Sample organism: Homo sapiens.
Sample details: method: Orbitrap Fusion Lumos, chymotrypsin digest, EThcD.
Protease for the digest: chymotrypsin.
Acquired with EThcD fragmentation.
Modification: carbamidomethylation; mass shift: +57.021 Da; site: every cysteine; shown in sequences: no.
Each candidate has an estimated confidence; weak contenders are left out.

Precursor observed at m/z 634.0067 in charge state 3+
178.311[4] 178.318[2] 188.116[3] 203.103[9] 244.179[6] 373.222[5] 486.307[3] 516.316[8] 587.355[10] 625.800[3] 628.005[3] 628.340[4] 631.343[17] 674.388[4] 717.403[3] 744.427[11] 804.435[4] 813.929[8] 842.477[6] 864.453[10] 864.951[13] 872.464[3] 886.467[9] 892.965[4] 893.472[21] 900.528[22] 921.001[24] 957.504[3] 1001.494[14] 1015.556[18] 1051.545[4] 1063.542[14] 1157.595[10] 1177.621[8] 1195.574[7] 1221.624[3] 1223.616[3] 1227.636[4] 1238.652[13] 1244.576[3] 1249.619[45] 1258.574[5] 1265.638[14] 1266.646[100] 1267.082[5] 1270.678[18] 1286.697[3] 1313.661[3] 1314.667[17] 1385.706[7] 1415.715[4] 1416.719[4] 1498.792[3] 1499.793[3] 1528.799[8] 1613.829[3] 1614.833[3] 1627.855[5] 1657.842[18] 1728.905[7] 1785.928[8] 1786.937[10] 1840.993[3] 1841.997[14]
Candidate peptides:
* VGTQIDLRDDPSTIEKL: 99%
Modifications: none | Elemental formula: C81H138N22O30 | Calculated monoisotopic mass: 1898.9949 Da | Share of listed intensity explained: 51% | Cleavages seen: 15 of 16 | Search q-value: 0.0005 | Source protein: Cell division control protein 42 homolog (CDC42, P60953) | Position in protein: 113-129 | Taxon: Homo sapiens | Precursor neutral mass: 1898.998 Da | Order not fixed by the main ion series: D10-P11
Assigned peaks: 900.528 (c8); 893.472 (c16++); 1657.842 (c15); 1015.556 (c9); 1270.678 (z11); 631.343 (c6); 1314.667 (c12); 1001.494 (z9); 864.951 (z15++ M+1); 744.427 (c7); 1786.937 (c16 M+1); 1157.595 (z10); 587.355 (z5); 864.453 (z15++); 886.467 (z8); 516.316 (c5); 813.929 (z14++); 1785.928 (c16); 1528.799 (c14); 1728.905 (z15+H); 1385.706 (z12); 244.179 (z2); 373.222 (z3); 1627.855 (z14+H); 1227.636 (c11); 674.388 (z6); 1416.719 (c13 M+1); 892.965 (z16++); 1415.715 (c13); 628.340 (p-H2O+++ M+1); 486.307 (z4); 872.464 (y15++); 1286.697 (y11); 1499.793 (z13+H); 1498.792 (z13); 628.005 (p-H2O+++); 1313.661 (c12-H)